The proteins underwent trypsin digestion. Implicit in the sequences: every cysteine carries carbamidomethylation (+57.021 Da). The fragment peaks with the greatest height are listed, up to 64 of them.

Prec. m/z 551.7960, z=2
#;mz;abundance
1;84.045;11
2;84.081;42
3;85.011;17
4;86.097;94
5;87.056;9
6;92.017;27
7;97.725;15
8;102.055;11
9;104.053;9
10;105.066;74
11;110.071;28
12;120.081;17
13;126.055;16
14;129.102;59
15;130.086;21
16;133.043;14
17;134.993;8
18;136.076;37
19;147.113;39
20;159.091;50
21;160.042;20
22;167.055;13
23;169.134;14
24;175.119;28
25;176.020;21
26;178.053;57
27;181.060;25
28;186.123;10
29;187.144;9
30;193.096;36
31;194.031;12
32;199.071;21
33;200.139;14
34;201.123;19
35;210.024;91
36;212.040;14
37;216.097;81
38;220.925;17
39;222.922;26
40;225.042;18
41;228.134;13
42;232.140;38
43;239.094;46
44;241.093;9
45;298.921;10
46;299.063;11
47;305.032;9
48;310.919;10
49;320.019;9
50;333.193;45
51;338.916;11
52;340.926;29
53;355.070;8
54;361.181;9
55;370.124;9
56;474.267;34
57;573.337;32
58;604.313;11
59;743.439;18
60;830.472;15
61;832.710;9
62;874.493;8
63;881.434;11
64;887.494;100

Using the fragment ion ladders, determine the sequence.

Charge 2+ and m/z 551.7960 put the neutral mass of the precursor at 1101.577 Da.

From a start of water plus a proton (19.018), the y ions read from the C-terminal end:
y1 175.119: +156.101 = R
y2 232.140: +57.021 = G
y3 361.181: +129.041 = E
y4 474.267: +113.086 = L/I
y5 573.337: +99.070 = V
y7 743.439: +170.102 = a gap that fits A + V, or G + L/I (order open)
y8 830.472: +87.033 = S
y9 887.494: +57.022 = G
What is left from the last y ion to MH+: 215.09 = a gap that fits N + T, or Q + S (order open)

Result: [gap 215.09]GS[gap 170.102]VLEGR, incomplete where a mass is shown. L stands for leucine or isoleucine, which have the same mass.

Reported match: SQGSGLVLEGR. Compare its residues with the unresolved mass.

215.09: SQ, 215.091 by calculation
170.102: GL, 170.106 by calculation
Peptide mass: 1101.578 Da (calculated).

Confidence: 99%
Annotation: 84.045 [Imm-E-H2O], 86.097 [Imm-L/I], 102.055 [Imm-E], 175.119 [y1], 199.071 [b2-NH3], 216.097 [b2], 232.140 [y2], 361.181 [y3], 474.267 [y4], 573.337 [y5], 743.439 [y7], 830.472 [y8], 887.494 [y9]